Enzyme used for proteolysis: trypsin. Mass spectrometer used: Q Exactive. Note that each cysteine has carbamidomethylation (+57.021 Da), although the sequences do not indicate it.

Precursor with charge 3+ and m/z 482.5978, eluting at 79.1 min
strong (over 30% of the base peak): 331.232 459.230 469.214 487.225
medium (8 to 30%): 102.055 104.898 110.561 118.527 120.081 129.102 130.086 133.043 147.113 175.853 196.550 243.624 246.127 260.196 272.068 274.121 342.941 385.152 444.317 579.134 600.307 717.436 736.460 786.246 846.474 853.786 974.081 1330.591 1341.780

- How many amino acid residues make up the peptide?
  Number of residues: 12.

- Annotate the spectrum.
  y1 +K at 147.11; y2 +I at 260.20; y3 +A at 331.23; y4 +I at 444.32; y6 +CI at 717.44; y7 +E at 846.47; b4 at 487.23; b5 +I at 600.31; y1-H2O at 129.10; y1-NH3 at 130.09; b4-H2O at 469.21; a4 at 459.23; int. CI-CO at 246.13; int. CI at 274.12; immonium E at 102.06; immonium C(cam) at 133.04

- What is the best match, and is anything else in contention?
  RDNTIECIIAIK, 99%